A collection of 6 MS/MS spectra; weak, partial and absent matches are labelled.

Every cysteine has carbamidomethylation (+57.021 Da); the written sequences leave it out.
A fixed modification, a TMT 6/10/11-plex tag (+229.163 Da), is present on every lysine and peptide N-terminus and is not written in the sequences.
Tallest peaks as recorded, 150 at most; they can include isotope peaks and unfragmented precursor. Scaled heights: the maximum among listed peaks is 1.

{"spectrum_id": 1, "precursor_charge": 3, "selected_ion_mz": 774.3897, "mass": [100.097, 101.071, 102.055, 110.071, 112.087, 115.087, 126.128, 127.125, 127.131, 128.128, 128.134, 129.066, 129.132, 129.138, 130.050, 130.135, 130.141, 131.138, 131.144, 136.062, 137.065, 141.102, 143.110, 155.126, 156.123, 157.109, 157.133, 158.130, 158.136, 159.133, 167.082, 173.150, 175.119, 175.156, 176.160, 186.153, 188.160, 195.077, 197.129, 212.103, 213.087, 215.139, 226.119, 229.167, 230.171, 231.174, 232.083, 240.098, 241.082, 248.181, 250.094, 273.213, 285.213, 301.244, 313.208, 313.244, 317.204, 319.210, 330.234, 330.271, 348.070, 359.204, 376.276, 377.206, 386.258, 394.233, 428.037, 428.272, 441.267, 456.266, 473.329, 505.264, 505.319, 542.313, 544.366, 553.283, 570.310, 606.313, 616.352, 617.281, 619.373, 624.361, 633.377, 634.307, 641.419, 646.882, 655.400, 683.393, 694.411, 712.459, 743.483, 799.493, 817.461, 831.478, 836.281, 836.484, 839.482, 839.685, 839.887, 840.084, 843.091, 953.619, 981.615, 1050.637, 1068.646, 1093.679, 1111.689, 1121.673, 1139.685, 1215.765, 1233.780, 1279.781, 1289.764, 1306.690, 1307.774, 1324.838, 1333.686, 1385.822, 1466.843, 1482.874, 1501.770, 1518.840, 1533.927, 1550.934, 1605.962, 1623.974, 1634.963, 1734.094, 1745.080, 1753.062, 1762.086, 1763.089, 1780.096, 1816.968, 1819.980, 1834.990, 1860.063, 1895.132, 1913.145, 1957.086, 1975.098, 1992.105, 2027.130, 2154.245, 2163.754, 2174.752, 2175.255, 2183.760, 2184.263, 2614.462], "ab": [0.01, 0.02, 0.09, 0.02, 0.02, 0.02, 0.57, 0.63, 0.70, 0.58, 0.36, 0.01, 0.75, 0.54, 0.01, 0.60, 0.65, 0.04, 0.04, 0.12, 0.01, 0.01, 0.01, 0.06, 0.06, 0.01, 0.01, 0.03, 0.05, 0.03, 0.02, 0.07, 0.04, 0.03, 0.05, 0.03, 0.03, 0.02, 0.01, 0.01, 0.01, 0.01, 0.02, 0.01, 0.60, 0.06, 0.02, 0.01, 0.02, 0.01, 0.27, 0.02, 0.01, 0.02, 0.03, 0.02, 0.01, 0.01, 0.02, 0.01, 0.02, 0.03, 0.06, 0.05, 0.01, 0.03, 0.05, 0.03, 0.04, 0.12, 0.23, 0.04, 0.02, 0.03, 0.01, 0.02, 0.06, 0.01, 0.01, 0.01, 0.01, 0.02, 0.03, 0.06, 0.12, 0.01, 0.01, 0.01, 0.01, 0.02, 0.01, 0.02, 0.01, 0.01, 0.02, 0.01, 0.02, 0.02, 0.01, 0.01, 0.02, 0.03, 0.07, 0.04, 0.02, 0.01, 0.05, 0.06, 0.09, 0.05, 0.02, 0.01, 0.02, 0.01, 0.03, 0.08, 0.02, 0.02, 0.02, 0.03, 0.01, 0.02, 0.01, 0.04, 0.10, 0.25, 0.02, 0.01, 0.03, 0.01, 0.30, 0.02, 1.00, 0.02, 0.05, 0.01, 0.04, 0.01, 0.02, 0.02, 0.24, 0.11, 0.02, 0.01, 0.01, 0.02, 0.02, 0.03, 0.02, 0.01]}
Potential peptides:
1. M[Oxidation]SLRVLGSGT[Phospho]WPS[Phospho]APK [20%]
2. M[Oxidation]SLRVLGS[Phospho]GTWPS[Phospho]APK [20%]
3. M[Oxidation]S[Phospho]LRVLGSGTWPS[Phospho]APK [5%]
4. M[Oxidation]SLRVLGS[Phospho]GT[Phospho]WPSAPK [5%]
Interpreted peaks for the leading candidate: 112.087 (R-NH3 immonium); 126.128 (tag reporter); 127.125 (tag reporter); 127.131 (tag reporter); 128.128 (tag reporter); 128.134 (tag reporter); 129.132 (tag reporter); 129.138 (tag reporter); 130.135 (tag reporter); 130.141 (tag reporter); 131.138 (tag reporter); 131.144 (tag reporter); 230.171 (tag ion); 231.174 (tag ion+i); 376.276 (y1); 377.206 (b1); 473.329 (y2); 544.366 (y3)

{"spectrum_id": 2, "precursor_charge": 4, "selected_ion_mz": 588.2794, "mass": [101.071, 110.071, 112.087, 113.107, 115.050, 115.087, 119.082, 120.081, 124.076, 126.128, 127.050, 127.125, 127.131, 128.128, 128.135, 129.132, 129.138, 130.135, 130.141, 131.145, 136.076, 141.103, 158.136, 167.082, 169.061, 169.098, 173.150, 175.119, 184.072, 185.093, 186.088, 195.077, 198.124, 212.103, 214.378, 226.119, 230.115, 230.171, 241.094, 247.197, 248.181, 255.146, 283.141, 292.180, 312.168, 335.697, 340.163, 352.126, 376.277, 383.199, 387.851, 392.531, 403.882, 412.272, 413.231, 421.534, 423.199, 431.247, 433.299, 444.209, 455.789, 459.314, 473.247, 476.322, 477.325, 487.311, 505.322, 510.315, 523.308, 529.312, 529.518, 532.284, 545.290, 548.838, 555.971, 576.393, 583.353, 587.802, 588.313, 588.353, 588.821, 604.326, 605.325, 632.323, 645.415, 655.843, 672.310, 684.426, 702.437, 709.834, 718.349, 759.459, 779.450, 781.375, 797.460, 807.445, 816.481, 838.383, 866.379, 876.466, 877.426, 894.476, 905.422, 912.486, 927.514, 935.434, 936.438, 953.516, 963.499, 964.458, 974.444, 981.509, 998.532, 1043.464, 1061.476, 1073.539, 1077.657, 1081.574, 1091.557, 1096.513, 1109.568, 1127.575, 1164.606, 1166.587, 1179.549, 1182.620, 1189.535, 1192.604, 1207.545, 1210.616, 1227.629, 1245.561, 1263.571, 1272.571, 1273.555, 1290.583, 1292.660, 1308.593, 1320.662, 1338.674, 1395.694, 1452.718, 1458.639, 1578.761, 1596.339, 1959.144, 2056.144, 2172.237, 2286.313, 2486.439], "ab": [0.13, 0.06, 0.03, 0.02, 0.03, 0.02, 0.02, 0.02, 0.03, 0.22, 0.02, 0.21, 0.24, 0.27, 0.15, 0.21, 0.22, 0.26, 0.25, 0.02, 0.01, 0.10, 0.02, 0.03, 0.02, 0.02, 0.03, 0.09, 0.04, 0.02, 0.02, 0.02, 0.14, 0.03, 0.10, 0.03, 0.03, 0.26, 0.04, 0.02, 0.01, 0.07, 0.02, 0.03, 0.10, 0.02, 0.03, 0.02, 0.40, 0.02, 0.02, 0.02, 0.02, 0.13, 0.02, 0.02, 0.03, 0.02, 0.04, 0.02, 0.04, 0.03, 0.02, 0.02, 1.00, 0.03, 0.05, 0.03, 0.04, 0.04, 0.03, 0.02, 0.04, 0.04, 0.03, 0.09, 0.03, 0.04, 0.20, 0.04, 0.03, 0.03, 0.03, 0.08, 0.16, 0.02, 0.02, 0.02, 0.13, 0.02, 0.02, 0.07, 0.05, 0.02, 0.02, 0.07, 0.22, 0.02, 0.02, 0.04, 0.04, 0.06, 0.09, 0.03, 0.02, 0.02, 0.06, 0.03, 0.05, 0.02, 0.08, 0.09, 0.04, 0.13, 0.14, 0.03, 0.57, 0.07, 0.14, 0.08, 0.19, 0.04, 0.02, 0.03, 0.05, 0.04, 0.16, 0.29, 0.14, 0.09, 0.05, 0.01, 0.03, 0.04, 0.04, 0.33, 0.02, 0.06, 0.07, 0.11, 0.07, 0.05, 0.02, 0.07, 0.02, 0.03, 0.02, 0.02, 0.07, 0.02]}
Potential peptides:
1. GRAS[Phospho]SHSSQTQGGGS[Phospho]VTK [90%]
2. GRASS[Phospho]HSSQTQGGGS[Phospho]VTK [5%]
Elemental formula: C83[13C]8H156N28[15N]2O38P2 | Residues the ladder does not order: G1-H6, S7-Q9, Q11-S15
Interpreted peaks for the leading candidate: 101.071 (Q immonium); 110.071 (H immonium); 112.087 (R-NH3 immonium); 115.050 (internal GG); 126.128 (tag reporter); 127.125 (tag reporter); 127.131 (tag reporter); 128.128 (tag reporter); 128.135 (tag reporter); 129.132 (tag reporter); 129.138 (tag reporter); 130.135 (tag reporter); 130.141 (tag reporter); 131.145 (tag reporter); 186.088 (internal QG); 212.103 (internal QT-H2O); 230.115 (internal QT); 230.171 (tag ion); 292.180 (b4-H3PO4^2); 335.697 (b5-H3PO4^2); 376.277 (y1); 444.209 (b6-H2O^2); 459.314 (y2-H2O); 477.325 (y2); 576.393 (y3); 583.353 (b4-H3PO4); 645.415 (y4-H3PO4); 702.437 (y5-H3PO4); 759.459 (y6-H3PO4); 807.445 (b6-H3PO4); 816.481 (y7-H3PO4); 877.426 (a6); 894.476 (b7-H3PO4); 905.422 (b6); 974.444 (b7-H2O); 981.509 (b8-H3PO4); 1061.476 (b8-H2O); 1109.568 (b9-H3PO4); 1179.549 (a9); 1189.535 (b9-H2O); 1207.545 (b9); 1210.616 (b10-H3PO4); 1290.583 (b10-H2O); 1308.593 (b10); 1338.674 (b11-H3PO4); 1395.694 (b12-H3PO4); 1452.718 (b13-H3PO4)

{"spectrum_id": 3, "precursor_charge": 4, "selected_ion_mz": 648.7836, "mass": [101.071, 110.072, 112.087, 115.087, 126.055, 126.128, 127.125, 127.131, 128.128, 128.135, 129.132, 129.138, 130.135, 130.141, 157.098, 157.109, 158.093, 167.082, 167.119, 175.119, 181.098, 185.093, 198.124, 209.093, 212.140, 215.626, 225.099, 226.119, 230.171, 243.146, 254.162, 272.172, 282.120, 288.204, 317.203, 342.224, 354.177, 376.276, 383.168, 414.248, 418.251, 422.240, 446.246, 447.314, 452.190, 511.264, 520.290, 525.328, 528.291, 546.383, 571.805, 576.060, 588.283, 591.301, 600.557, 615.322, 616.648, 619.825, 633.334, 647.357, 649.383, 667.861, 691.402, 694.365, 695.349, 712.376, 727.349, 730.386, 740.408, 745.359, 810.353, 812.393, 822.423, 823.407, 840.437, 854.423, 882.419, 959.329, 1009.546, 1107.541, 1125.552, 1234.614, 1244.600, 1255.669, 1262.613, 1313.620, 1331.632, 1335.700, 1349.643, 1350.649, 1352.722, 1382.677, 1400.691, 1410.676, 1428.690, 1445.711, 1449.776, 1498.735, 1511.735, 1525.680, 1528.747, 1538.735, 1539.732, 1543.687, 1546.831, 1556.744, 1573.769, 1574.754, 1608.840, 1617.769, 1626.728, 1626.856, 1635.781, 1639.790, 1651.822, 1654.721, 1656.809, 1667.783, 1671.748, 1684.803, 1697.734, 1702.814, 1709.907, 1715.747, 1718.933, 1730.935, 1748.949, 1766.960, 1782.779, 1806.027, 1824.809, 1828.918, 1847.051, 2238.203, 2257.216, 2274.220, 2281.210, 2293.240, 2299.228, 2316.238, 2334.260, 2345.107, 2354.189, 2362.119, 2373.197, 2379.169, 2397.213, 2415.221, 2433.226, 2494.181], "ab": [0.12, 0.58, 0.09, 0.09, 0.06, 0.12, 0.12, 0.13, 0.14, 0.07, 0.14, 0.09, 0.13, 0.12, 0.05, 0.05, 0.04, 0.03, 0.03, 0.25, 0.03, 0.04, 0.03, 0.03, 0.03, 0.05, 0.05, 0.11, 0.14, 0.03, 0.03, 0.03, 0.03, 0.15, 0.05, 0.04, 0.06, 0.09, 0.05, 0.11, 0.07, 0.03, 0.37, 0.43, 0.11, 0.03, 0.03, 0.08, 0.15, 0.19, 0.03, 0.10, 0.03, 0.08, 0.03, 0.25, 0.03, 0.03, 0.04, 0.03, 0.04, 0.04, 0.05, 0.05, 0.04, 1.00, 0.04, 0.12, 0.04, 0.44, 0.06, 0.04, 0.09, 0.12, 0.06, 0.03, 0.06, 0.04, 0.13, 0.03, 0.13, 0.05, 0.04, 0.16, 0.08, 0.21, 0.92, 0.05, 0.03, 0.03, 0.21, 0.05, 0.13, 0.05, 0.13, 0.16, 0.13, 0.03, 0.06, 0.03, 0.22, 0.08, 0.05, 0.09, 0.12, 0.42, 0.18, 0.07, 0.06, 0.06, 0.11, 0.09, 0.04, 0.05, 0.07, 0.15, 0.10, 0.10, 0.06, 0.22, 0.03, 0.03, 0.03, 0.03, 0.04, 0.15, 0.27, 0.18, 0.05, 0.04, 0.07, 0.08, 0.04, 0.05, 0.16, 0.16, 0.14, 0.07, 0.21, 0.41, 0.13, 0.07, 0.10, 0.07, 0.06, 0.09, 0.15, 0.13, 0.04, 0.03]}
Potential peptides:
1. SEPSDHSRHS[Phospho]PQQPSNGS[Phospho]LR [98%]
Elemental formula: C96[13C]4H161N34[15N]O42P2 | Residues the ladder does not order: P3-D5, S7-R8, S10-Q12, P14-S18
Interpreted peaks: 101.071 (Q immonium); 110.072 (H immonium); 112.087 (R-NH3 immonium); 126.128 (tag reporter); 127.125 (tag reporter); 127.131 (tag reporter); 128.128 (tag reporter); 128.135 (tag reporter); 129.132 (tag reporter); 129.138 (tag reporter); 130.135 (tag reporter); 130.141 (tag reporter); 157.098 (internal PS-CO); 157.109 (y1-H2O); 158.093 (y1-NH3); 167.082 (internal PS-H2O); 175.119 (y1); 185.093 (internal PS); 198.124 (internal PQ-CO); 225.099 (internal HS); 226.119 (internal PQ); 230.171 (tag ion); 288.204 (y2); 317.203 (b1); 354.177 (internal PQQ); 414.248 (y4-H3PO4); 418.251 (a2); 446.246 (b2); 528.291 (y5-H3PO4); 615.322 (y6-H3PO4); 712.376 (y7-H3PO4); 727.349 (b5-H2O); 745.359 (b5); 810.353 (y7); 840.437 (y8-H3PO4); 854.423 (a6); 882.419 (b6); 1107.541 (b8-H2O); 1125.552 (b8); 1234.614 (a9); 1244.600 (b9-H2O); 1262.613 (b9); 1331.632 (b10-H3PO4); 1428.690 (b11-H3PO4); 1556.744 (b12-H3PO4); 1626.728 (a12); 1654.721 (b12); 1684.803 (b13-H3PO4); 1782.779 (b13)

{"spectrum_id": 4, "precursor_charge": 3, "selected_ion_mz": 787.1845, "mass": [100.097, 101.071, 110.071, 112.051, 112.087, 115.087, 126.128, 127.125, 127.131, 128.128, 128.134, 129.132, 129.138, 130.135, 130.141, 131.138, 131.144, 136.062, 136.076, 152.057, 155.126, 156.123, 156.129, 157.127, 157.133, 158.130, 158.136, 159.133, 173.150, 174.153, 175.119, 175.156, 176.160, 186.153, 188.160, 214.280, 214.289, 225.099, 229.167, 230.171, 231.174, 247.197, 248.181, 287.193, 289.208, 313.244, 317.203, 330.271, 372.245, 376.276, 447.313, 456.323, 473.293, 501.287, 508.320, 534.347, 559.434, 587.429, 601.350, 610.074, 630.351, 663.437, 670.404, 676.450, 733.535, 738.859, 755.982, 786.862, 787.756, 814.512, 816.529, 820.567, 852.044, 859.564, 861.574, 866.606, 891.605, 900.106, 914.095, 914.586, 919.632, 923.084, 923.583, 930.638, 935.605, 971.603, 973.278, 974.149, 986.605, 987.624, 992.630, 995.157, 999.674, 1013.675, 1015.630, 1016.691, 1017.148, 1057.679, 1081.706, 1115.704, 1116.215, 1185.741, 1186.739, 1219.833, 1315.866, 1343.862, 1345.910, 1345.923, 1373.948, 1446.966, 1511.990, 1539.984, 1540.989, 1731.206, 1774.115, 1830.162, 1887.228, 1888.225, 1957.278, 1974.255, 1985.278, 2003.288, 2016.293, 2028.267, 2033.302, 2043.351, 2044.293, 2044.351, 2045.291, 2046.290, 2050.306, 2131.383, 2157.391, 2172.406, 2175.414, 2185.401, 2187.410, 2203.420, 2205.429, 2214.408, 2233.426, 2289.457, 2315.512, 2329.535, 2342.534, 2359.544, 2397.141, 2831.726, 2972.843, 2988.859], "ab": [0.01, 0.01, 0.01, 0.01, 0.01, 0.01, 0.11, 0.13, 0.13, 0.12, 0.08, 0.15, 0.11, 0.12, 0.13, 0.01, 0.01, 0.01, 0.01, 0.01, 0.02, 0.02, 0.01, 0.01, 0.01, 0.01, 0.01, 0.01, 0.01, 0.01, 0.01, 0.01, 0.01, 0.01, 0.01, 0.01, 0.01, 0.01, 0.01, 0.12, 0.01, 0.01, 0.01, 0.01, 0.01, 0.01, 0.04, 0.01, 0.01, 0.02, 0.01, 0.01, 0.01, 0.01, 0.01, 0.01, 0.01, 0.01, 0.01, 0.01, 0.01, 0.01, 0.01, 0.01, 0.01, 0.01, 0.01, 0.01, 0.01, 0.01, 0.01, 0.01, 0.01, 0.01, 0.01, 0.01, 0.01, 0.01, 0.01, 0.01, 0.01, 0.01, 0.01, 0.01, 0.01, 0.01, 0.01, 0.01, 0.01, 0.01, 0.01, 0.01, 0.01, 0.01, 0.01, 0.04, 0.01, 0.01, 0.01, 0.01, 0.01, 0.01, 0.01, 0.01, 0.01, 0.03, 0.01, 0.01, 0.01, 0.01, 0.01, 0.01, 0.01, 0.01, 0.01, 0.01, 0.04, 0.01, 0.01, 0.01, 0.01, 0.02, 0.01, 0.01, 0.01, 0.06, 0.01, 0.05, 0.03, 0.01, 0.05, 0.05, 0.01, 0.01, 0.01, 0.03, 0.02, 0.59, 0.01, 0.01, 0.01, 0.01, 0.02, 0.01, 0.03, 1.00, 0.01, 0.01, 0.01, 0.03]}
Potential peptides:
1. SPSQKKPVSKK [90%]
Elemental formula: C93[13C]20H196N21[15N]5O26 | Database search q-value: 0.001 | Residues the ladder does not order: P2-S3
Interpreted peaks: 101.071 (Q immonium); 126.128 (tag reporter); 127.125 (tag reporter); 127.131 (tag reporter); 128.128 (tag reporter); 128.134 (tag reporter); 129.132 (tag reporter); 129.138 (tag reporter); 130.135 (tag reporter); 130.141 (tag reporter); 131.138 (tag reporter); 131.144 (tag reporter); 230.171 (tag ion); 231.174 (tag ion+i); 289.208 (a1); 317.203 (b1); 376.276 (y1); 473.293 (a3); 501.287 (b3); 663.437 (b6-H2O^2); 733.535 (y2); 820.567 (y3); 919.632 (y4); 986.605 (b5); 1013.675 (y10-NH3^2); 1016.691 (y5); 1315.866 (a6); 1343.862 (b6); 1373.948 (y6); 1511.990 (a8); 1539.984 (b8); 1540.989 (b8+i); 1731.206 (y7); 2043.351 (y10); 2044.351 (y10+i); 2359.544 (prec)

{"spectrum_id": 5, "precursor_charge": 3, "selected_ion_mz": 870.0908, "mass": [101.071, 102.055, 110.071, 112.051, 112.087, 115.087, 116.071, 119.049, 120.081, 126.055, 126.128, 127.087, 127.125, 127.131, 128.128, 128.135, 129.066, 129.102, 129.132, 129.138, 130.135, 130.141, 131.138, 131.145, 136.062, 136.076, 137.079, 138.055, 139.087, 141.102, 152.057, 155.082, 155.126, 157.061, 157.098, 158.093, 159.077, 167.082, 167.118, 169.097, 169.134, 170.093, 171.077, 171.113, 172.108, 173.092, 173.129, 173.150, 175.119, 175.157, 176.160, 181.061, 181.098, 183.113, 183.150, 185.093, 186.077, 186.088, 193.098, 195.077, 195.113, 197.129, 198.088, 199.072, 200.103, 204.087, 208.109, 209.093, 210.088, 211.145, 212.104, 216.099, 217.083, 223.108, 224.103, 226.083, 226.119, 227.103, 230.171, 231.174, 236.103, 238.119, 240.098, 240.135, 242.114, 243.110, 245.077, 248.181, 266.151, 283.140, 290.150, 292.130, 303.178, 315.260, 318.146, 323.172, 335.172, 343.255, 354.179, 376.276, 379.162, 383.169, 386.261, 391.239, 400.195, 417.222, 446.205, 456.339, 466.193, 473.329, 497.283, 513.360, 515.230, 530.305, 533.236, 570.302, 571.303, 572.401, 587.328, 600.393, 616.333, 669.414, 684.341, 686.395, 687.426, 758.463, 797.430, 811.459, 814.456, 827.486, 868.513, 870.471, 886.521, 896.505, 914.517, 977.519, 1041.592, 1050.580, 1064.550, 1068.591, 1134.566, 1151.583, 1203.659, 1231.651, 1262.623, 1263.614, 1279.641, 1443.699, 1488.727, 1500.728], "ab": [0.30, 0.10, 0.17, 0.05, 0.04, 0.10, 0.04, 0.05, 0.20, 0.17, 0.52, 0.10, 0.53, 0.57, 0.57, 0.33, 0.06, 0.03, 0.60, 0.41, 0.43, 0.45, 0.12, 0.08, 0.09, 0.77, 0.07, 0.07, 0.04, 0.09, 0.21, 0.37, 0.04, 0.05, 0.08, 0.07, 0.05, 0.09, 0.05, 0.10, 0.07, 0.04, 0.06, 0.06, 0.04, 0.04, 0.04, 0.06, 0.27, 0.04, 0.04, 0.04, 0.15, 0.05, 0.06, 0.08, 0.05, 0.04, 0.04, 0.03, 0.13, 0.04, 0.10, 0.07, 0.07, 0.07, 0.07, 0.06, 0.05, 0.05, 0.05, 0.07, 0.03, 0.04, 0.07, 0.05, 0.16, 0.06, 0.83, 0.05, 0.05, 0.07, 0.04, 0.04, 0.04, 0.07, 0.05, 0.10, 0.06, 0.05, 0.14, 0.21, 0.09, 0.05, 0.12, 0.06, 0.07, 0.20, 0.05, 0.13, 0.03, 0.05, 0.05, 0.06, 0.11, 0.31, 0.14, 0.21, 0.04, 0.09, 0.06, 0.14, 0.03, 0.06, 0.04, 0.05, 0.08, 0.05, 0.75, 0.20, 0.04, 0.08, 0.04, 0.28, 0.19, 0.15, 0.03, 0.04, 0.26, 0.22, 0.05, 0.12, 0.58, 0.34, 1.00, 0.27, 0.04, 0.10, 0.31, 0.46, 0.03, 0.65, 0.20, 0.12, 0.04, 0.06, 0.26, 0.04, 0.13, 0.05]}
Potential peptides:
1. LLGSSASS[Phospho]PGYQSSYQVGINQR [55%]
2. LLGSSAS[Phospho]SPGYQSSYQVGINQR [40%]
Interpreted peaks for the leading candidate: 101.071 (Q immonium); 112.087 (R-NH3 immonium); 126.128 (tag reporter); 127.087 (internal PG-CO); 127.125 (tag reporter); 127.131 (tag reporter); 128.128 (tag reporter); 128.135 (tag reporter); 129.102 (internal VG-CO); 129.132 (tag reporter); 129.138 (tag reporter); 130.135 (tag reporter); 130.141 (tag reporter); 131.138 (tag reporter); 131.145 (tag reporter); 136.076 (Y immonium); 137.079 (Y immonium+i); 155.082 (internal PG); 157.098 (internal VG); 158.093 (y1-NH3); 159.077 (internal SA); 171.113 (internal LG); 175.119 (y1); 198.088 (internal QS-H2O); 216.099 (internal QS); 230.171 (tag ion); 231.174 (tag ion+i); 243.110 (internal NQ); 292.130 (internal YQ); 303.178 (y2); 315.260 (a1); 318.146 (internal PGY); 343.255 (b1); 379.162 (internal YQS); 400.195 (y3-NH3); 417.222 (y3); 446.205 (internal PGYQ); 456.339 (b2); 466.193 (internal YQSS); 513.360 (b3); 530.305 (y4); 533.236 (internal PGYQS); 570.302 (y5-NH3); 572.401 (a4); 587.328 (y5); 600.393 (b4); 669.414 (b5-H2O); 686.395 (y6); 687.426 (b5); 758.463 (b6); 797.430 (y7-NH3); 814.456 (y7); 827.486 (b7-H2O); 914.517 (b8-H3PO4); 977.519 (y8); 1064.550 (y9); 1068.591 (b10-H3PO4); 1134.566 (y10-NH3); 1151.583 (y10); 1231.651 (b11-H3PO4); 1262.623 (y11-NH3); 1279.641 (y11)

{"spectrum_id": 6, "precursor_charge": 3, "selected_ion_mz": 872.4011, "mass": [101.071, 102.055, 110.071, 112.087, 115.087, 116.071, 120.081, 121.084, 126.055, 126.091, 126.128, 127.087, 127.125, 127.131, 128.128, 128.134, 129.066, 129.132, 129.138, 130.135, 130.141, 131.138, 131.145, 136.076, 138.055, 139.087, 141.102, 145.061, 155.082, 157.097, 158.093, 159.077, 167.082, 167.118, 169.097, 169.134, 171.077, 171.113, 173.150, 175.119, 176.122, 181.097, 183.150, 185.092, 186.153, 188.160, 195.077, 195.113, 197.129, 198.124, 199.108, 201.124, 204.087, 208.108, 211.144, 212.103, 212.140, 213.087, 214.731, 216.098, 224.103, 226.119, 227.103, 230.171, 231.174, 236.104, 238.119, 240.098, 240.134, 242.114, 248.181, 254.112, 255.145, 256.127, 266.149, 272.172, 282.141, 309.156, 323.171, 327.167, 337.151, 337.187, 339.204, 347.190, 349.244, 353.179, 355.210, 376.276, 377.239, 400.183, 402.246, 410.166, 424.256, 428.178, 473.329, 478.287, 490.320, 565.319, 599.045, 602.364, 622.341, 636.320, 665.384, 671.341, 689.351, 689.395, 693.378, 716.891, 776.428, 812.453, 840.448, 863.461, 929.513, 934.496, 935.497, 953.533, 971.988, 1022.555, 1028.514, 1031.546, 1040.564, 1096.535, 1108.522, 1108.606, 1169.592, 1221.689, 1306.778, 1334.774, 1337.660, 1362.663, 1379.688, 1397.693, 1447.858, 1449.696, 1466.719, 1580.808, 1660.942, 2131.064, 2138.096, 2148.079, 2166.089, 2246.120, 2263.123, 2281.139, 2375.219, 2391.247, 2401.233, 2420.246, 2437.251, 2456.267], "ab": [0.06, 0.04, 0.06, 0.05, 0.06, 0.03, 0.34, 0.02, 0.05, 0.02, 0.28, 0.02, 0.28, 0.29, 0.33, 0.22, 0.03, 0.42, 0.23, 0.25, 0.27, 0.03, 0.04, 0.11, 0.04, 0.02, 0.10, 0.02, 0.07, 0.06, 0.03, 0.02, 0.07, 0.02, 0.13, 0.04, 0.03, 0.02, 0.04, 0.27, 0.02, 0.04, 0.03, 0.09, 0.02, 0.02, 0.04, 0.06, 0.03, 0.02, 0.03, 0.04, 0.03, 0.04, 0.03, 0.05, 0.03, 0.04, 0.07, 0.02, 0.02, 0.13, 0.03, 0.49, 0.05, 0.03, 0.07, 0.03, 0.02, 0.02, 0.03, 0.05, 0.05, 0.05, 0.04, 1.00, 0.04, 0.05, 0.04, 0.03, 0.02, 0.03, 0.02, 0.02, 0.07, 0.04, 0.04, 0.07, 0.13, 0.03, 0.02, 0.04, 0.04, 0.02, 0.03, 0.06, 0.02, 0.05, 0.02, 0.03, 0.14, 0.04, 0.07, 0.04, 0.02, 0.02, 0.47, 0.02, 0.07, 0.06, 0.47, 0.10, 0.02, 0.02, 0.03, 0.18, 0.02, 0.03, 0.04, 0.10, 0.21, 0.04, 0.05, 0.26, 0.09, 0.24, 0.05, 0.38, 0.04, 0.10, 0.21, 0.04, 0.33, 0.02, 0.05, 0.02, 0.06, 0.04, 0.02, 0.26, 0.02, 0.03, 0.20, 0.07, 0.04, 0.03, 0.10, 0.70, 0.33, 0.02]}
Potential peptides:
1. FTSGAFLSPS[Phospho]VSVQECRT[Phospho]PR [45%]
2. FTSGAFLSPSVS[Phospho]VQECRT[Phospho]PR [40%]
3. FTSGAFLS[Phospho]PSVSVQECRT[Phospho]PR [10%]
Interpreted peaks for the leading candidate: 101.071 (Q immonium); 102.055 (E immonium); 112.087 (R-NH3 immonium); 120.081 (F immonium); 121.084 (F immonium+i); 126.128 (tag reporter); 127.125 (tag reporter); 127.131 (tag reporter); 128.128 (tag reporter); 128.134 (tag reporter); 129.132 (tag reporter); 129.138 (tag reporter); 130.135 (tag reporter); 130.141 (tag reporter); 131.138 (tag reporter); 131.145 (tag reporter); 158.093 (y1-NH3); 175.119 (y1); 176.122 (y1+i); 216.098 (internal SGA); 230.171 (tag ion); 231.174 (tag ion+i); 255.145 (y2-NH3); 272.172 (y2); 349.244 (a1); 355.210 (y3-H3PO4); 377.239 (b1); 478.287 (b2); 565.319 (b3); 622.341 (b4); 665.384 (a5); 671.341 (y5-H3PO4); 693.378 (b5); 812.453 (a6); 840.448 (b6); 953.533 (b7); 1022.555 (b8-H2O); 1040.564 (b8)

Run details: Organism: Homo sapiens. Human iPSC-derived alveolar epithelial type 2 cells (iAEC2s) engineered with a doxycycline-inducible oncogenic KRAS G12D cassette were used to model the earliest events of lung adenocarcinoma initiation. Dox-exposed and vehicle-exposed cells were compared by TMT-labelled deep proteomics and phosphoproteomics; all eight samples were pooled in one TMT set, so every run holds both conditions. Digest: trypsin. MS used: Q Exactive HF-X. Multiply charged fragments may be listed at their singly charged m/z, since the data were charge-deconvoluted.